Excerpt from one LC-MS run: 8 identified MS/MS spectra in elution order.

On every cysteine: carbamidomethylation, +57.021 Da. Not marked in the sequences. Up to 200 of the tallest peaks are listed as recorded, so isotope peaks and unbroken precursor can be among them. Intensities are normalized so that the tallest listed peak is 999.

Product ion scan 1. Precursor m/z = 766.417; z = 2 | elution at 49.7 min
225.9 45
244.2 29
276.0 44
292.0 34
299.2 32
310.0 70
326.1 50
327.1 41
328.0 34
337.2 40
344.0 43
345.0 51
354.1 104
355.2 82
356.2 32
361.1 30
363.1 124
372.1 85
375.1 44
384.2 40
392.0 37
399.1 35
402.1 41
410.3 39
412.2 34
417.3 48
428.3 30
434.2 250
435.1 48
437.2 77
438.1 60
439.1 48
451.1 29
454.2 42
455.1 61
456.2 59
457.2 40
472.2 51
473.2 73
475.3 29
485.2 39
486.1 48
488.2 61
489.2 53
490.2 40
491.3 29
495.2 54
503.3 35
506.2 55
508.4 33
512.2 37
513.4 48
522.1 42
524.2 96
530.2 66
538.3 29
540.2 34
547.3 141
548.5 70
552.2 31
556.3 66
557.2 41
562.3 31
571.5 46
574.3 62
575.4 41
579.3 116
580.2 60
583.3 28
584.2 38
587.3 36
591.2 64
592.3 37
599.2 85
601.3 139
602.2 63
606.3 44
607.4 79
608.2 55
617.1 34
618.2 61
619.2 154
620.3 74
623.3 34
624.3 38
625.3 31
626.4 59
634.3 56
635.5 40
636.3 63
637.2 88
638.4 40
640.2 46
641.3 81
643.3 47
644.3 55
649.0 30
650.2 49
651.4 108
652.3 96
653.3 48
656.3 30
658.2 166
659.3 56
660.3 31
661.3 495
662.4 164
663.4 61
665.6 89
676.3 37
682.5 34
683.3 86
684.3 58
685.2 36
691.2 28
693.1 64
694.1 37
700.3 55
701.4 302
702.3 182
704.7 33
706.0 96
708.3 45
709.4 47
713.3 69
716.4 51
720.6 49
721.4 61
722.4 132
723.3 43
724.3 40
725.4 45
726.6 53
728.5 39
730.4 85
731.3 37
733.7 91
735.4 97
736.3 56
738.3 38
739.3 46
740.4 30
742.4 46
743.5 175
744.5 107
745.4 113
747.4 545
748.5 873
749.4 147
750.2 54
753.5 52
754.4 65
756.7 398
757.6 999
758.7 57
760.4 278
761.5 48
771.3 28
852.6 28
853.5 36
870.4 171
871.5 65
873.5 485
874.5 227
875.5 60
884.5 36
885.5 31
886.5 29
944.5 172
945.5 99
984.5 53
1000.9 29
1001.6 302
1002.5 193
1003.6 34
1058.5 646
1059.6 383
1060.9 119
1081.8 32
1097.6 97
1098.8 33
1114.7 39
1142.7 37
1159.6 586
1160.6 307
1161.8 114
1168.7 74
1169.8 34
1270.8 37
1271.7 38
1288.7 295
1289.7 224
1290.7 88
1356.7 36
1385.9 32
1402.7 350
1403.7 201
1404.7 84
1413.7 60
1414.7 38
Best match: KNETGGAIVNIASTR at M+1 [99%]
Source protein: 3-ketoacyl-ACP reductase (HNR31_000995, A0A7W0BY41)
Residues: 130-144
Protein's organism: Thermaerobacillus caldiproteolyticus
Neutral mass: 1530.819 Da (M+1 peak)
Peaks accounted for:
  354.1 b3-H2O
  363.1 y3
  372.1 b3
  434.2 y4
  435.1 y4 M+1
  473.2 b4
  512.2 b5-H2O
  547.3 y5
  587.3 b6
  641.3 b7-NH3
  643.3 y6-H2O
  658.2 b7
  659.3 b7 M+1
  661.3 y6
  662.4 y6 M+1
  742.4 y7-H2O
  756.7 precursor-H2O(2+)
  760.4 y7
  761.5 y7 M+1
  771.3 b8
  870.4 b9
  871.5 b9 M+1
  873.5 y8
  874.5 y8 M+1
  944.5 y9
  945.5 y9 M+1
  1001.6 y10
  1002.5 y10 M+1
  1058.5 y11
  1059.6 y11 M+1
  1097.6 b11
  1159.6 y12
  1160.6 y12 M+1
  1271.7 y13-NH3
  1288.7 y13
  1289.7 y13 M+1
  1356.7 b14
  1402.7 y14
  1403.7 y14 M+1

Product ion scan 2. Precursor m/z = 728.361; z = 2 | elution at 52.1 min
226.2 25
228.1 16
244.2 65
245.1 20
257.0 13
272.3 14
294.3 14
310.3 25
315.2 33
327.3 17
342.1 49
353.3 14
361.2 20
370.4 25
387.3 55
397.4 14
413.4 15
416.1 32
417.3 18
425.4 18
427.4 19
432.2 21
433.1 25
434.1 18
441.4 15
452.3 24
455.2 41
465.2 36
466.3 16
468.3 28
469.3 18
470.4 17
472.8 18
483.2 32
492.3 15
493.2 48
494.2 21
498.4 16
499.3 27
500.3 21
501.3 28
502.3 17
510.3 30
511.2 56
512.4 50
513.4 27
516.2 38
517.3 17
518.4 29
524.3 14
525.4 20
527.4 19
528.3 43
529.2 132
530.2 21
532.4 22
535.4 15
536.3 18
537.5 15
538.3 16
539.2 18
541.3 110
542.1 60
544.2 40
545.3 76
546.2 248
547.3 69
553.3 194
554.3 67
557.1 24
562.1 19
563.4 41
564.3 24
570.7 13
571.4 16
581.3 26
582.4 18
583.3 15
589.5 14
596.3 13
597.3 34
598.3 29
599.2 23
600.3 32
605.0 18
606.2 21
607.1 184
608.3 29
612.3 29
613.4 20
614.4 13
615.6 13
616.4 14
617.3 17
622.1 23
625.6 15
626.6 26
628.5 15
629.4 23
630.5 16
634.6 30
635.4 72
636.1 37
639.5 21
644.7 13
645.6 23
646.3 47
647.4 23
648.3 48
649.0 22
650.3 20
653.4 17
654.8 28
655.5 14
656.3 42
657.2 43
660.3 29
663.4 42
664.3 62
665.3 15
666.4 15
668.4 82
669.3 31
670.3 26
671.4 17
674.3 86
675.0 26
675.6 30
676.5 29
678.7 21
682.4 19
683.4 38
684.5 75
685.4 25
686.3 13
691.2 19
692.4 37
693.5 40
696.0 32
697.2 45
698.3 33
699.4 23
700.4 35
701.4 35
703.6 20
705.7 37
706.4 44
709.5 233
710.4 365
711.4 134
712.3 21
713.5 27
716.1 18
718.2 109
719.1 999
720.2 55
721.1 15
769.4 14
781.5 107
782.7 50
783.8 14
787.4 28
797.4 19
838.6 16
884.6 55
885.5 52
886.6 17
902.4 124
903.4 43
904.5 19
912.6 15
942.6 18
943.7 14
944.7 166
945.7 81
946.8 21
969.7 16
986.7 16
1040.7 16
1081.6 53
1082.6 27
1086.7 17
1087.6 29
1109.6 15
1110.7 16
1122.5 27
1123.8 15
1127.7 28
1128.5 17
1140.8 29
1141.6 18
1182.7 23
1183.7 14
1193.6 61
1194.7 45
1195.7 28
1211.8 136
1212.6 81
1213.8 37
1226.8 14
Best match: EIMHYLDTHAPK at M+1 [99%]
Source protein: GNAT superfamily N-acetyltransferase (HNR31_002741, A0A7V9Z8E2)
Residues: 89-100
Protein's organism: Thermaerobacillus caldiproteolyticus
Neutral mass: 1454.707 Da (M+1 peak)
Peaks accounted for:
  244.2 y2
  315.2 y3
  452.3 y4
  483.2 a4
  511.2 b4
  541.3 y9(2+)
  553.3 y5
  554.3 y5 M+1
  607.1 y10(2+)
  646.3 a5
  656.3 b5-H2O
  668.4 y6
  669.3 y6 M+1
  674.3 b5
  719.1 precursor-H2O(2+)
  781.5 y7
  787.4 b6
  902.4 b7
  903.4 b7 M+1
  944.7 y8
  945.7 y8 M+1
  1081.6 y9
  1082.6 y9 M+1
  1193.6 b10-H2O
  1211.8 b10
  1212.6 y10
  1213.8 y10 M+1

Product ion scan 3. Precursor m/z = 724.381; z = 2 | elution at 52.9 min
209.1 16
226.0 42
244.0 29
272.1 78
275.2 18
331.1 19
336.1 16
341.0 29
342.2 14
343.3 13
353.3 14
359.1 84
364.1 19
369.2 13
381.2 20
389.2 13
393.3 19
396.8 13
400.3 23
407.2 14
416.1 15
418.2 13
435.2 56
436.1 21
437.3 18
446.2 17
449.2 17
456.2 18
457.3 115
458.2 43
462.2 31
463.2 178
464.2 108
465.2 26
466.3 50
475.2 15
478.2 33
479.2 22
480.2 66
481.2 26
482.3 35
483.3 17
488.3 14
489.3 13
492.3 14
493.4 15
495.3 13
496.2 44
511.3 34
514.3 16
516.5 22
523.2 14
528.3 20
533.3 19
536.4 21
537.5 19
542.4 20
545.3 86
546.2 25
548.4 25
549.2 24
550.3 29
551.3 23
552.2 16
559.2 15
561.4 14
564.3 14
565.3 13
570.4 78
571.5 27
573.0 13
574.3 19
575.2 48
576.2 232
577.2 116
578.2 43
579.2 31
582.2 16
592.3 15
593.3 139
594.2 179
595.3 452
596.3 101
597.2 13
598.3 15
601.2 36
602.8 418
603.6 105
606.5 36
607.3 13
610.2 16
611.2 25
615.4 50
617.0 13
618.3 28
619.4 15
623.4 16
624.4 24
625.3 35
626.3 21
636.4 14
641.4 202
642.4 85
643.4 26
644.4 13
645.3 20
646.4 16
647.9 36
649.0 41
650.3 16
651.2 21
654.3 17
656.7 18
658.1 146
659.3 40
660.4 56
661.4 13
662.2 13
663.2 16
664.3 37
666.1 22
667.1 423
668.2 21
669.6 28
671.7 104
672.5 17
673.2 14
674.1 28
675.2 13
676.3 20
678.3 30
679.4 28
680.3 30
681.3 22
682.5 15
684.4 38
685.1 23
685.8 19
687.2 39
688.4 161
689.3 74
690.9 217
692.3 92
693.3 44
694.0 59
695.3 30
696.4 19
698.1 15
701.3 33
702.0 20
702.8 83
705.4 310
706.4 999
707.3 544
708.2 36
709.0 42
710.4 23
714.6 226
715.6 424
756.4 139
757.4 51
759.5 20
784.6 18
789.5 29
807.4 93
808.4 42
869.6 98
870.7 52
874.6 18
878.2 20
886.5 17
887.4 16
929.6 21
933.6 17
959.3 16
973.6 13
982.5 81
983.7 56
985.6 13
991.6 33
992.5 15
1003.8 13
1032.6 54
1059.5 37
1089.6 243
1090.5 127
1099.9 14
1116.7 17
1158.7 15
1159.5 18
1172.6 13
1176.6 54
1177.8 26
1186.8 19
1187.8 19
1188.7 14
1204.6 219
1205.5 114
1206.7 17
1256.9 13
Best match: DKN[Deamidated]GYLDALGKPR [99%]
Source protein: Flotillin (HNR31_003644, A0A7V9ZA20)
Residues: 190-202
Protein's organism: Thermaerobacillus caldiproteolyticus
Neutral mass: 1446.747 Da
Peaks accounted for:
  244.0 b2
  272.1 y2
  359.1 b3
  400.3 y3
  457.3 y4
  458.2 y4 M+1
  545.3 y10(2+)
  570.4 y5
  571.5 y5 M+1
  602.8 y11(2+)
  624.4 y6-NH3
  641.4 y6
  642.4 y6 M+1
  664.3 a6
  667.1 y12(2+)
  692.3 b6
  693.3 b6 M+1
  715.6 precursor-H2O(2+)
  756.4 y7
  757.4 y7 M+1
  807.4 b7
  808.4 b7 M+1
  869.6 y8
  870.7 y8 M+1
  991.6 b9
  992.5 b9 M+1
  1032.6 y9
  1089.6 y10
  1090.5 y10 M+1
  1176.6 b11
  1204.6 y11
  1205.5 y11 M+1

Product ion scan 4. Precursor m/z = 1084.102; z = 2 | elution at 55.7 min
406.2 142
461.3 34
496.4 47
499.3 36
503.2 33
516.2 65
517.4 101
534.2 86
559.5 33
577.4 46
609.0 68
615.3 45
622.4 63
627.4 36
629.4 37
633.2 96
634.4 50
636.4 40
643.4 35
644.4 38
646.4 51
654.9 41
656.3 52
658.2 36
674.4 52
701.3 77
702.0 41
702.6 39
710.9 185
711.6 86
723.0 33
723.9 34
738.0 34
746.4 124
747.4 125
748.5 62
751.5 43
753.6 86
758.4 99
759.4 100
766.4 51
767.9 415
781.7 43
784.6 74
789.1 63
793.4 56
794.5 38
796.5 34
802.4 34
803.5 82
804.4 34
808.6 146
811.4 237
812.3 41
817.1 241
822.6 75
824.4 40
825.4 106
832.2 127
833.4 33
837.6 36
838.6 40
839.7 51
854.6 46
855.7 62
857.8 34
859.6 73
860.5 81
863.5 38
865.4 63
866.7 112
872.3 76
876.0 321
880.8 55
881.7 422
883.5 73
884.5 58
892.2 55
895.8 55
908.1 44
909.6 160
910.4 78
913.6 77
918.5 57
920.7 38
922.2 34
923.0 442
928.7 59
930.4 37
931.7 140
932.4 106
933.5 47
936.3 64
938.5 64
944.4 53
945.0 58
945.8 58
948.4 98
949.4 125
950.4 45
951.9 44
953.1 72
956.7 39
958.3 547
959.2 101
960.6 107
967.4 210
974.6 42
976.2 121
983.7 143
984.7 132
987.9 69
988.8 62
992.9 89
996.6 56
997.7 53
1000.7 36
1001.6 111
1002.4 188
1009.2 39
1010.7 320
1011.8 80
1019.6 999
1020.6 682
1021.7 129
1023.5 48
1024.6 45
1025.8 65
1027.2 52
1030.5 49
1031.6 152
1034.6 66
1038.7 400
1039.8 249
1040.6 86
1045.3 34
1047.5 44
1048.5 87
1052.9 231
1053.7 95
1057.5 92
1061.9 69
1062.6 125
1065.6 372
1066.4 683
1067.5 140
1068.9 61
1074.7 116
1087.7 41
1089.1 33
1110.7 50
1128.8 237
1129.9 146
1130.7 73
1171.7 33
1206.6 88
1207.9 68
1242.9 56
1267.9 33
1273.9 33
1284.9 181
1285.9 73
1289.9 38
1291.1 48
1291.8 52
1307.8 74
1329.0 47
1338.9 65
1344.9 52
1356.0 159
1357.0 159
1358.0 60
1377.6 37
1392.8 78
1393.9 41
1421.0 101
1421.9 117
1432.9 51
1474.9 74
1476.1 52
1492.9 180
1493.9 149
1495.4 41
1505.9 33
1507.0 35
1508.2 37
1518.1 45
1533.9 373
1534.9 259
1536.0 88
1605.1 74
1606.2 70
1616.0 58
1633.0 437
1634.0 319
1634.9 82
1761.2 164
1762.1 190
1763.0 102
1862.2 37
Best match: VTSESGIHARPATLLVQTASK at M+1 [99%]
Source protein: Phosphocarrier protein HPr (HNR31_000981, A0A7W0BZ84)
Residues: 8-28
Protein's organism: Thermaerobacillus caldiproteolyticus
Neutral mass: 2166.189 Da (M+1 peak)
Peaks accounted for:
  517.4 y5-NH3
  534.2 y5
  674.4 b7
  811.4 b8
  812.3 b8 M+1
  817.1 b16(2+)
  832.2 y16(2+)
  854.6 a9
  859.6 y8
  960.6 y9
  983.7 y19(2+)
  1010.7 b20(2+)
  1031.6 y10
  1038.7 b10
  1039.8 b10 M+1
  1074.7 precursor-H2O(2+)
  1128.8 y11
  1129.9 y11 M+1
  1206.6 b12
  1284.9 y12
  1285.9 y12 M+1
  1307.8 b13
  1356.0 y13
  1357.0 y13 M+1
  1421.0 b14
  1492.9 y14
  1493.9 y14 M+1
  1533.9 b15
  1534.9 b15 M+1
  1616.0 b16-NH3
  1633.0 b16
  1634.0 b16 M+1
  1761.2 b17
  1762.1 b17 M+1

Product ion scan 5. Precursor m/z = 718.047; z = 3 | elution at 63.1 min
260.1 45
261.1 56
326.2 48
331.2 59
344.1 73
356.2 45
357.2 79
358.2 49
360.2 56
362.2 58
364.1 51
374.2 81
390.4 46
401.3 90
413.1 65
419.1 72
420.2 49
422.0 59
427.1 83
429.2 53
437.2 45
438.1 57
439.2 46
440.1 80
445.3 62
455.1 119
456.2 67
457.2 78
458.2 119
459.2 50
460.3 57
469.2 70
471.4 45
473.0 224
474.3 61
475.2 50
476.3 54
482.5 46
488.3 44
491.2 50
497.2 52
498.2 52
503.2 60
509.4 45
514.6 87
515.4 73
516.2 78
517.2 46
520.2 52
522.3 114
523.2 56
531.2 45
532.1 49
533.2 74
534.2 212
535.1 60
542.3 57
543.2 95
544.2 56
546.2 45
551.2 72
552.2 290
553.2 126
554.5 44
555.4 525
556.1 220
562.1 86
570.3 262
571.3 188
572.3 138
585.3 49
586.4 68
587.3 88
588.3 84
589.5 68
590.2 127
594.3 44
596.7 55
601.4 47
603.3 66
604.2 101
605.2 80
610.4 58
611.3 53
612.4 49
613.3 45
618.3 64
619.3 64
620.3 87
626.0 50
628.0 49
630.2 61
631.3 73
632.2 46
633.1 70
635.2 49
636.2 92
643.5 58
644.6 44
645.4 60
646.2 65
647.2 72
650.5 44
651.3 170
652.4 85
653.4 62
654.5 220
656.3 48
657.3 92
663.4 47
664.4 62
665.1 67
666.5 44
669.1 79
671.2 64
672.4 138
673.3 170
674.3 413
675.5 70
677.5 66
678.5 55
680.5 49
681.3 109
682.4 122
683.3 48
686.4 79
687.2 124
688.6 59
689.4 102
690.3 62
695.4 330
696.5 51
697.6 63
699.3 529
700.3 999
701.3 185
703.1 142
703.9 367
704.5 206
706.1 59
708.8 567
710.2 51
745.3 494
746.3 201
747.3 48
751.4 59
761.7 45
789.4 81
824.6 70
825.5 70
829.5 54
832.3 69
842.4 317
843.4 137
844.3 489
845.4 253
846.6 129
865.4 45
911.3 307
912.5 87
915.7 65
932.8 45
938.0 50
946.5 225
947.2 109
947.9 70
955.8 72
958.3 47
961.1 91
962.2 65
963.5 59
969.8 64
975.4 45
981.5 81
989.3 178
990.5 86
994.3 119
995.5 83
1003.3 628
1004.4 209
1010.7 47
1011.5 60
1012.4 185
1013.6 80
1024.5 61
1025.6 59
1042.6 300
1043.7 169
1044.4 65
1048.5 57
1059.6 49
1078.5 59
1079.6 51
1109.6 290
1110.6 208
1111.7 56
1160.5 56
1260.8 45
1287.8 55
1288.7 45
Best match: NVMREDVPTPGIPREEALK at M+1 [98%]
Source protein: Aspartyl/glutamyl-tRNA(Asn/Gln) amidotransferase subunit C (gatC, A0A7W0C121)
Residues: 61-79
Protein's organism: Thermaerobacillus caldiproteolyticus
Neutral mass: 2151.119 Da (M+1 peak)
Peaks accounted for:
  331.2 y3
  460.3 y4
  555.4 y10(2+)
  570.3 b10(2+)
  630.2 b5
  654.5 y12(2+)
  703.9 y13(2+) or b13(2+)
  745.3 y6 or b6
  842.4 y7
  843.4 y7 M+1
  844.3 b7
  845.4 b7 M+1
  911.3 b16(2+)
  946.5 b17(2+)
  1003.3 b18(2+)
  1109.6 y10
  1110.6 y10 M+1

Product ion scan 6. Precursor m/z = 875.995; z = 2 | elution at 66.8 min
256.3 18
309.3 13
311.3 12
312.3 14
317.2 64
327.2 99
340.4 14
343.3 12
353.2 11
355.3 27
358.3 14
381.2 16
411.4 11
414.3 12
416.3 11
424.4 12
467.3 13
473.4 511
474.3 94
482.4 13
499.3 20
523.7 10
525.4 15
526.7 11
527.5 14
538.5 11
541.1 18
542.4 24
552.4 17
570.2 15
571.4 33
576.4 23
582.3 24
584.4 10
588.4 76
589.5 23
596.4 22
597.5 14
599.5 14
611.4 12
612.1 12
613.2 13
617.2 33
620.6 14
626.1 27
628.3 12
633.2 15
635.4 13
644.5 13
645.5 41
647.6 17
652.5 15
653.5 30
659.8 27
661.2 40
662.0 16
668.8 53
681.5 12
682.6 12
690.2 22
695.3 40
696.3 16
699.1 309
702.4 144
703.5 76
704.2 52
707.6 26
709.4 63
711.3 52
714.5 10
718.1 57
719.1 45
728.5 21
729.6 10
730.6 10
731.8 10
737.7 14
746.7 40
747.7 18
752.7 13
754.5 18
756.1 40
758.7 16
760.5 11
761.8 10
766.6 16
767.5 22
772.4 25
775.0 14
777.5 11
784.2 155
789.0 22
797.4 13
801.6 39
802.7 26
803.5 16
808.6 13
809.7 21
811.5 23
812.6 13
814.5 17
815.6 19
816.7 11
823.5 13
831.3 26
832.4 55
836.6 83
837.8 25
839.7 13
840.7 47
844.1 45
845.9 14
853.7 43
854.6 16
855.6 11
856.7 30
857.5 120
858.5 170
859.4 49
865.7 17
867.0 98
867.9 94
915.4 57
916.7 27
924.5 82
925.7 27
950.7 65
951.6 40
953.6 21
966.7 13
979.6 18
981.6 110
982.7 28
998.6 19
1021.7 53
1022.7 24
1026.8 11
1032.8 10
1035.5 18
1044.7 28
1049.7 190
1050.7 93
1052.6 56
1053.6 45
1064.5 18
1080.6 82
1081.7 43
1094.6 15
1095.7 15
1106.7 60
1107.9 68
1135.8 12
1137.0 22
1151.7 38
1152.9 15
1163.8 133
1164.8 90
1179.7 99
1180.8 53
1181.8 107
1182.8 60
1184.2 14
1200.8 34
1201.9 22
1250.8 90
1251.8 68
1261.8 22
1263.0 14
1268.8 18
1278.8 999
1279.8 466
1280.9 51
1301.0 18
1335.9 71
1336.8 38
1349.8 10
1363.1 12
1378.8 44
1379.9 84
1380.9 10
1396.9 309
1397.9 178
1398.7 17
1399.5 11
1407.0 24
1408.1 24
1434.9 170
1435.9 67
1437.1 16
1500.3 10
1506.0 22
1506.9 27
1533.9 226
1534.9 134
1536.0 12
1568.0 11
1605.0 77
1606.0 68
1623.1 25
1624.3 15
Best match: ALGIPVRENVGGN[Deamidated]GVVAK [99%]
Source protein: Amidohydrolase (HNR31_001580, A0A7W0C050)
Residues: 46-63
Protein's organism: Thermaerobacillus caldiproteolyticus
Neutral mass: 1749.975 Da
Peaks accounted for:
  317.2 y3
  327.2 a4
  355.3 b4
  473.4 y5
  474.3 y5 M+1
  571.4 y6-NH3
  588.4 y6
  589.5 y6 M+1
  645.5 y7
  699.1 y14(2+)
  702.4 y8
  703.5 y8 M+1
  707.6 b7
  784.2 y16(2+)
  801.6 y9
  836.6 b8
  837.8 b8 M+1
  867.0 precursor-H2O(2+)
  950.7 b9
  951.6 b9 M+1
  1021.7 a10
  1049.7 b10
  1050.7 b10 M+1
  1106.7 b11
  1163.8 b12
  1164.8 b12 M+1
  1200.8 y12
  1201.9 y12 M+1
  1250.8 a13
  1261.8 b13-NH3
  1263.0 b13-NH3 M+1
  1278.8 b13
  1279.8 b13 M+1
  1335.9 b14
  1336.8 b14 M+1
  1378.8 y14-H2O
  1379.9 y14-NH3
  1380.9 y14-NH3 M+1
  1396.9 y14
  1397.9 y14 M+1
  1434.9 b15
  1435.9 b15 M+1
  1533.9 b16
  1534.9 b16 M+1
  1605.0 b17
  1606.0 b17 M+1

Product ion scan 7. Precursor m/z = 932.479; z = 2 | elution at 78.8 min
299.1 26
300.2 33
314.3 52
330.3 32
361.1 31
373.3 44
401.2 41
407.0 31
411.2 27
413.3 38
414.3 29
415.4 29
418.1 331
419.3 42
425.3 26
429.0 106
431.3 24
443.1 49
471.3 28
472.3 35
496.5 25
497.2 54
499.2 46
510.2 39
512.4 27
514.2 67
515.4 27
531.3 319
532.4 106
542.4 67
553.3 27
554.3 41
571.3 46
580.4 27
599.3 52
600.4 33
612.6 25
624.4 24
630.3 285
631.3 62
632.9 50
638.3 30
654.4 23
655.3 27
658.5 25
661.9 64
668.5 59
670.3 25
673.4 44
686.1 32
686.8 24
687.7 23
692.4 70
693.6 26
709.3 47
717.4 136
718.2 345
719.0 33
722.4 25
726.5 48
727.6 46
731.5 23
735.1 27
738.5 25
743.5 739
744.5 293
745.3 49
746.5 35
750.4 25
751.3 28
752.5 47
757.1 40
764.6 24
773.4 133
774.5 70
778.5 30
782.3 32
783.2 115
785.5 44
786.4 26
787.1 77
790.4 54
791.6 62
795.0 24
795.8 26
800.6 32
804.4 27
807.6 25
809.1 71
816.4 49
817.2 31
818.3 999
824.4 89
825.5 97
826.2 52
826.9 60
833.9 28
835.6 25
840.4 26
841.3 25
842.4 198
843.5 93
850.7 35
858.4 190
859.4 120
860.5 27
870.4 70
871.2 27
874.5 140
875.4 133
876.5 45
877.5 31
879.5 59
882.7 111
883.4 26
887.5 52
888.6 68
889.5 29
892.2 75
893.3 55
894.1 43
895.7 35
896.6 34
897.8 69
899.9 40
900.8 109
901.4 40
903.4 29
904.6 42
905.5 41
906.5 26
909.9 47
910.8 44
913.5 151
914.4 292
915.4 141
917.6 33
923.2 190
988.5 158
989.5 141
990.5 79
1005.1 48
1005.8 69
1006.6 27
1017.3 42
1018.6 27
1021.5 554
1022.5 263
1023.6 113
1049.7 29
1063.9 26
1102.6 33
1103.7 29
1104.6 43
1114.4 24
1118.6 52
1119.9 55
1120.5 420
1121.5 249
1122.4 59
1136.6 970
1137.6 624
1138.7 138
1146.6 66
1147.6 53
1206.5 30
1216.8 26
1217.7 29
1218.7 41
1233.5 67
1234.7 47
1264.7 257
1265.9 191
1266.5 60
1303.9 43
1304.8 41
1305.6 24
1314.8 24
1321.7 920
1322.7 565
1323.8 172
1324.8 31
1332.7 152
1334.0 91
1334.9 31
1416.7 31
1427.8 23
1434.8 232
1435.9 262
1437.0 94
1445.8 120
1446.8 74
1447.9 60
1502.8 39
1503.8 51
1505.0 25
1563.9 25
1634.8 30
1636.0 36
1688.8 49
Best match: VEAELGKDYDLVIGGER at M+1 [99%]
Source protein: 1-pyrroline-5-carboxylate dehydrogenase (rocA, A0A7V9ZA40)
Residues: 29-45
Protein's organism: Thermaerobacillus caldiproteolyticus
Neutral mass: 1862.943 Da (M+1 peak)
Peaks accounted for:
  300.2 b3
  411.2 b4-H2O
  418.1 y4
  419.3 y4 M+1
  531.3 y5
  532.4 y5 M+1
  542.4 b5
  599.3 b6
  630.3 y6
  631.3 y6 M+1
  718.2 y13(2+)
  743.5 y7
  744.5 y7 M+1
  773.4 y14-H2O(2+)
  818.3 y15(2+)
  824.4 b8-H2O
  825.5 b8-NH3
  840.4 y8-H2O
  842.4 b8
  843.5 b8 M+1
  858.4 y8
  859.4 y8 M+1
  882.7 y16(2+)
  923.2 precursor-H2O(2+)
  988.5 b9-NH3
  1021.5 y9
  1022.5 y9 M+1
  1102.6 b10-H2O
  1103.7 b10-H2O M+1
  1120.5 b10
  1121.5 b10 M+1
  1136.6 y10
  1137.6 y10 M+1
  1264.7 y11
  1265.9 y11 M+1
  1321.7 y12
  1322.7 y12 M+1
  1332.7 b12
  1416.7 y13-H2O
  1427.8 b13-H2O
  1434.8 y13
  1445.8 b13
  1446.8 b13 M+1
  1502.8 b14
  1634.8 y15
  1636.0 y15 M+1
  1688.8 b16

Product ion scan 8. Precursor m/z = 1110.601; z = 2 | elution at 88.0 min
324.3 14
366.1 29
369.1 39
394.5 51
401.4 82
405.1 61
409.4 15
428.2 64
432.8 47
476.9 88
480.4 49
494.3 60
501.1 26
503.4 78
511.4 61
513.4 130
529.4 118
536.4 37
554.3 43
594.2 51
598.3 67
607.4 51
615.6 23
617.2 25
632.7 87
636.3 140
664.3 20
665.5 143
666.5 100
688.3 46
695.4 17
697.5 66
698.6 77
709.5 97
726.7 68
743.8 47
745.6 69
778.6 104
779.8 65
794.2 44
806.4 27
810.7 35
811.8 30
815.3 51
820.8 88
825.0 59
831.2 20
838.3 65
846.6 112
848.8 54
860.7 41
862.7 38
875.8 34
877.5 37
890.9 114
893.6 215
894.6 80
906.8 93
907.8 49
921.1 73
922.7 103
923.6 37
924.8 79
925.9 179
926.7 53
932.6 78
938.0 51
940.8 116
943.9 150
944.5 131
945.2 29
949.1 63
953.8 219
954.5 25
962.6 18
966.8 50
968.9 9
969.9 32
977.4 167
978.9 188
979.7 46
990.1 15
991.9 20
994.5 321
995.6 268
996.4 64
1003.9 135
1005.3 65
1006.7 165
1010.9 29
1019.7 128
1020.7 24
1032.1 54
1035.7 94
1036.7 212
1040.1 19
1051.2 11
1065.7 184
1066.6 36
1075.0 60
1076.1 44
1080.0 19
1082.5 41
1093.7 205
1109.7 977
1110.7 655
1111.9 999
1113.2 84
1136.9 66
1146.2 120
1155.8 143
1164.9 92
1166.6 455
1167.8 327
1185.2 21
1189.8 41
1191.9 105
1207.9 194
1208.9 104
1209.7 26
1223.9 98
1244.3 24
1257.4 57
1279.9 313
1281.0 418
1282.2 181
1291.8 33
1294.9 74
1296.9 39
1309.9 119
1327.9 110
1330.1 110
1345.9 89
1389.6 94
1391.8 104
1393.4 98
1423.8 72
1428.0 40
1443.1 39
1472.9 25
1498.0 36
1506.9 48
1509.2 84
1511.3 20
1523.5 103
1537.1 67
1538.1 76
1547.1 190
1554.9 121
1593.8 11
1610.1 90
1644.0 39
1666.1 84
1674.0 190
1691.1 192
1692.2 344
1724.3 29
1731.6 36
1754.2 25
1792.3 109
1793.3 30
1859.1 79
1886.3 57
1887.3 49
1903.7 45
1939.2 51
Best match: TLVNTPSNLLTATDLANYAVK at M+1 [99%]
Source protein: Probable cytosol aminopeptidase (pepA, A0A7V9Z7X7)
Residues: 187-207
Protein's organism: Thermaerobacillus caldiproteolyticus
Neutral mass: 2219.187 Da (M+1 peak)
Peaks accounted for:
  428.2 b4
  480.4 y4
  511.4 b5-H2O
  529.4 b5
  665.5 y6
  695.4 b7-H2O
  778.6 y7
  779.8 y7 M+1
  810.7 b8-NH3
  875.8 y8-H2O
  893.6 y8
  894.6 y8 M+1
  922.7 b9-H2O
  940.8 b9
  953.8 y18(2+)
  994.5 y9
  1035.7 b10-H2O
  1065.7 y10
  1066.6 y10 M+1
  1166.6 y11
  1279.9 y12
  1309.9 b13-NH3
  1506.9 y14
  1554.9 b15
  1593.8 y15
  1691.1 y16

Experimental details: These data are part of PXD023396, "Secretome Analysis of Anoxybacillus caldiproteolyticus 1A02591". The origin of the sample is Thermaerobacillus caldiproteolyticus. Secreted proteases of a thermophilic deep-sea hydrothermal vent bacterium were surveyed to understand its role in organic nitrogen degradation. The strain was grown in casein medium and the culture supernatant proteome was analysed in a single run. Protease for the digest: trypsin. Instrument: LTQ Orbitrap Elite; fragmentation: CID. Fragments were measured at unit resolution, so match them within 0.5 m/z.